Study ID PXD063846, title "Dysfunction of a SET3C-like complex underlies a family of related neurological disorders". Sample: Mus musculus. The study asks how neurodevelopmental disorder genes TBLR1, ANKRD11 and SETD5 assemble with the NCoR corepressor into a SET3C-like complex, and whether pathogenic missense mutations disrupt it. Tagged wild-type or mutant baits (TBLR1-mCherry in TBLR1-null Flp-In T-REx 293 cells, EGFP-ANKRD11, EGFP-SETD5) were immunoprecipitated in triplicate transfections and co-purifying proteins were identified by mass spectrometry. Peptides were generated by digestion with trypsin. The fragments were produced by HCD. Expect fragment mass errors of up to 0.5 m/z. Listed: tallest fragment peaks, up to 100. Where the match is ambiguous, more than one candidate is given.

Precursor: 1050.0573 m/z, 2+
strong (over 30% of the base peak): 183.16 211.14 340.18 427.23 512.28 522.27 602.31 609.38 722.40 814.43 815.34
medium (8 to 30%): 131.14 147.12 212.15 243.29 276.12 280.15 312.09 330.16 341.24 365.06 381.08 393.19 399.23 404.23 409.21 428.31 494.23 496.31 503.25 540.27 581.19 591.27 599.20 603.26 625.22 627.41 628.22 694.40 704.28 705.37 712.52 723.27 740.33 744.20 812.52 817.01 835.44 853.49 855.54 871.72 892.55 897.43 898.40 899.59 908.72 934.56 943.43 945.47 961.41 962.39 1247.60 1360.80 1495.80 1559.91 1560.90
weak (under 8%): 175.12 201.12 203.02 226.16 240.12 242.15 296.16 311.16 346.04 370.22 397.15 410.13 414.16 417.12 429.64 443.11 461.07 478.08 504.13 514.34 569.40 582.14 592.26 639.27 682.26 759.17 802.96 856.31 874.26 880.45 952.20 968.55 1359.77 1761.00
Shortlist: {"PIESLSLIDAVM[Oxidation]PDVVQTR": "99%"}
Molecular formula: C91H155N23O31S
Monoisotopic mass: 2098.0980 Da
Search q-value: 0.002
Neutral mass: 2098.100 Da
Order not shown by the fragments: P1-I2, A10-V11, P13-D14
What each peak is: 175.12: y(1); 276.12: y(2); 404.23: y(3); 503.25: y(4); 602.31: y(5); 814.43: y(7); 961.41: y(8); 1359.77: y(12); 1559.91: y(14); 880.45: y(16)(2+); 945.47: y(17)(2+); 211.14: b(2); 340.18: b(3); 427.23: b(4); 540.27: b(5); 627.41: b(6); 740.33: b(7); 853.49: b(8); 968.55: b(9); 943.43: y(8)-18; 409.21: b(4)-18; 522.27: b(5)-18; 609.38: b(6)-18; 722.40: b(7)-18; 835.44: b(8)-18; 183.16: a(2); 312.09: a(3); 399.23: a(4); 512.28: a(5); 410.13: b(4)-18 isotope; 428.31: b(4) isotope; 603.26: y(5) isotope; 628.22: b(6) isotope; 723.27: b(7)-18 isotope; 815.34: y(7) isotope; 962.39: y(8) isotope; 1560.90: y(14) isotope